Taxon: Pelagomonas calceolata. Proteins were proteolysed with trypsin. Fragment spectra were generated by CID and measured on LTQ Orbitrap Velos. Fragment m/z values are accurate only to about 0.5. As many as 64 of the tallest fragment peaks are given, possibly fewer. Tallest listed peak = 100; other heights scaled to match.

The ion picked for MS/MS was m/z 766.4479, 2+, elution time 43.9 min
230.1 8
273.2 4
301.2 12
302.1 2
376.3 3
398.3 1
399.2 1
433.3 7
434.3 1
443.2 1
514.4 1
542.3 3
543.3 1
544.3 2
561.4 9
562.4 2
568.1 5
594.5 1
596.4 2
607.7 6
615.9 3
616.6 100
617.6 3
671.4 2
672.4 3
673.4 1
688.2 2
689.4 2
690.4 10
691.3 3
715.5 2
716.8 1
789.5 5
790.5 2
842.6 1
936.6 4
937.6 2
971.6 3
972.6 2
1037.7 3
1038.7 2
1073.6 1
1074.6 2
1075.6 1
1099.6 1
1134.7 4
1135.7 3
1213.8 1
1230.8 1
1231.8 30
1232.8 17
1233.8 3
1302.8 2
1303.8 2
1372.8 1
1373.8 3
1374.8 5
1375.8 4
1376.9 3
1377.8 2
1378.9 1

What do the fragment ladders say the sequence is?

A precursor at m/z 766.4479 with charge 2+ means a neutral mass of 1530.881 Da.

Series: y; read from: C-terminus; start: water plus a proton (19.018):
y1 376.3: +357.3 = K(+229.16)
y2 433.3: +57.0 = G
y3 561.4: +128.1 = Q
y4 690.4: +129.0 = E
y5 789.5: +99.1 = V
y6 936.6: +147.1 = F
y7 1037.7: +101.1 = T
y8 1134.7: +97.0 = P
y9 1231.8: +97.1 = P
The last y ion falls 300.1 short of MH+, which corresponds to A with the terminal +229.16

Here is the b series, read from the N-terminus and starting from a proton (1.007):
b1 301.2: +300.2 = A with the terminal +229.16
b ion 842.6: +541.4 = an unresolved gap
b ion 971.6: +129.0 = E
b ion 1099.6: +128.0 = Q
From the last b ion to the whole peptide (MH+ - H2O): 414.3 = possibly G + K(+229.16) (order not shown)

The peptide assignment is (tmt)-APPTFVEQGK(tmt), for which the calculated mass is 1530.881 Da.

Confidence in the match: 0.99
Matched peaks:
616.6: y9++
1231.8: y9+
1232.8: y9+ M+1
301.2: b1+
690.4: y4+
561.4: y3+
433.3: y2+
789.5: y5+
568.1: y8++
273.2: a1+
1134.7: y8+
936.6: y6+
971.6: b7+
1037.7: y7+
672.4: y4-H2O+
691.3: y4+ M+1
376.3: y1+
1135.7: y8+ M+1
544.3: y3-NH3+
562.4: y3+ M+1
937.6: y6+ M+1
790.5: y5+ M+1
972.6: b7+ M+1
1038.7: y7+ M+1
842.6: b6+
1099.6: b8+
434.3: y2+ M+1